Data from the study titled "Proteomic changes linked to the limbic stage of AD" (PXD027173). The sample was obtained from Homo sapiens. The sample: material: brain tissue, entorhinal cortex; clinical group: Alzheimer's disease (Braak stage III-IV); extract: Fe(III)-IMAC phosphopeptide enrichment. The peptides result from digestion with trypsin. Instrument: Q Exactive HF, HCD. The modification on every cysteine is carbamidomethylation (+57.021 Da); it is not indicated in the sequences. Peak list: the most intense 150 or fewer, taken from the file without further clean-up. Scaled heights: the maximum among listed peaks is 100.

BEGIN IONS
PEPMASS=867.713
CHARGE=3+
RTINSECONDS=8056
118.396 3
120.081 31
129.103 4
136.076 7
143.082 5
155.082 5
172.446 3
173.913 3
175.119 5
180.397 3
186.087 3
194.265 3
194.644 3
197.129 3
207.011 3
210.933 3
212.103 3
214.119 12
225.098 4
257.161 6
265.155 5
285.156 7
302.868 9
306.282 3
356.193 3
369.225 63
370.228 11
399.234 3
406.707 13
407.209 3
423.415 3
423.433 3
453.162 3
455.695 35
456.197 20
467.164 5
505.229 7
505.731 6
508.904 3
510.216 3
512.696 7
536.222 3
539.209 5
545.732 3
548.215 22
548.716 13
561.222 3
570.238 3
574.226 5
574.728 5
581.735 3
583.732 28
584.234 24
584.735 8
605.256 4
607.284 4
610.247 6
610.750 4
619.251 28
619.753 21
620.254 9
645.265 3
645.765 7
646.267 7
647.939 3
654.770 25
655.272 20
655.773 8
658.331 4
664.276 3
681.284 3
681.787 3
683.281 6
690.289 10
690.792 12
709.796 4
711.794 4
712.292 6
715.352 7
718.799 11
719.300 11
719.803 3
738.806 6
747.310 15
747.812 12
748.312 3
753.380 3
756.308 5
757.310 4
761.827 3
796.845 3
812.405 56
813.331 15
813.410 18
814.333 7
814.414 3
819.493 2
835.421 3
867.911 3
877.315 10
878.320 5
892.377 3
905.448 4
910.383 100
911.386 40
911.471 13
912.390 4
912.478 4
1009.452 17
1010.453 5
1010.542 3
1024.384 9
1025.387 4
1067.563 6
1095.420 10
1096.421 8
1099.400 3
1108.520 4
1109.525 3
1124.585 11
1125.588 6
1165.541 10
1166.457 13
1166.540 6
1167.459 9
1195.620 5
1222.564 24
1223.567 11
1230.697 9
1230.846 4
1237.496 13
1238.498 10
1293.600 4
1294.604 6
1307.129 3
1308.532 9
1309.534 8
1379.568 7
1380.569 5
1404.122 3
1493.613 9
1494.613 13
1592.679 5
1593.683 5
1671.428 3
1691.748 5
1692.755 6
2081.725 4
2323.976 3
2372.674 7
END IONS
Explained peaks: immonium F = 120.081, immonium Y = 136.076, internal-AA = 143.082, internal-PG = 155.082, y1 = 175.119, internal-AGG = 186.087, internal-VP = 197.129, internal-PGG = 212.103, internal-AAA = 214.119, b2 = 225.098, internal-AAAA = 285.156, y3 = 369.225, y3 iso1 = 370.228, y8-H3PO4²⁺ = 406.707, y8-H3PO4²⁺ iso1 = 407.209, y8²⁺ = 455.695, y8²⁺ iso1 = 456.197, y9²⁺ = 505.229, y9²⁺ iso1 = 505.731, b9²⁺ = 512.696, y4 = 536.222, b10-H2O²⁺ = 539.209, b10²⁺ = 548.215, b10²⁺ iso1 = 548.716, b5 = 574.226, b11-H2O²⁺ = 574.728, b11²⁺ = 583.732, b11²⁺ iso1 = 584.234, b11²⁺ iso2 = 584.735, b12-H2O²⁺ = 610.247, b12-H2O²⁺ iso1 = 610.750, b12²⁺ = 619.251, b12²⁺ iso1 = 619.753, b12²⁺ iso2 = 620.254, b13-H2O²⁺ = 645.765, b13-H2O²⁺ iso1 = 646.267, b13²⁺ = 654.770, b13²⁺ iso1 = 655.272, b13²⁺ iso2 = 655.773, y6-H3PO4 = 658.331, b14²⁺ = 690.289, b14²⁺ iso1 = 690.792, b15-H2O²⁺ = 709.796, y7-H3PO4 = 715.352, b15²⁺ = 718.799, b15²⁺ iso1 = 719.300, b15²⁺ iso2 = 719.803, b16²⁺ = 747.310, b16²⁺ iso1 = 747.812, b16²⁺ iso2 = 748.312, y6 = 756.308, y6 iso1 = 757.310, b17²⁺ = 796.845, y8-H3PO4 = 812.405, y7 = 813.331, y8-H3PO4 iso1 = 813.410, y7 iso1 = 814.333, y8-H3PO4 iso2 = 814.414, b8 = 877.315, b8 iso1 = 878.320, y8-H2O = 892.377, y8 = 910.383, y8 iso1 = 911.386, y9-H3PO4 = 911.471, y8 iso2 = 912.390, y9-H3PO4 iso1 = 912.478, y9 = 1009.452, y9 iso1 = 1010.453, y10-H3PO4 = 1010.542, b9 = 1024.384, b9 iso1 = 1025.387, y11-H3PO4 = 1067.563, b10 = 1095.420, b10 iso1 = 1096.421, y10 = 1108.520, y10 iso1 = 1109.525, y12-H3PO4 = 1124.585, y12-H3PO4 iso1 = 1125.588, y11 = 1165.541, b11 = 1166.457, y11 iso1 = 1166.540, b11 iso1 = 1167.459, y13-H3PO4 = 1195.620, y12 = 1222.564, y12 iso1 = 1223.567, b12 = 1237.496, b12 iso1 = 1238.498, y13 = 1293.600, y13 iso1 = 1294.604, b13 = 1308.532, b13 iso1 = 1309.534, b14 = 1379.568, b14 iso1 = 1380.569, b16 = 1493.613, b16 iso1 = 1494.613, b17 = 1592.679, b17 iso1 = 1593.683, b18 = 1691.748, b18 iso1 = 1692.755
Leading candidate: SHSFDMGDFAAAAAGGVVPGGYS[+79.9663]PPR, secure
Molecular formula: C111H162N31O38PS
Calculated monoisotopic mass: 2600.1155 Da
Bonds covered: 18 of 25
Protein match: Leucine-rich repeat and fibronectin type-III domain-containing protein 2 (LRFN2, Q9ULH4)
Location: 721-746
Organism: Homo sapiens
Measured neutral mass: 2600.117 Da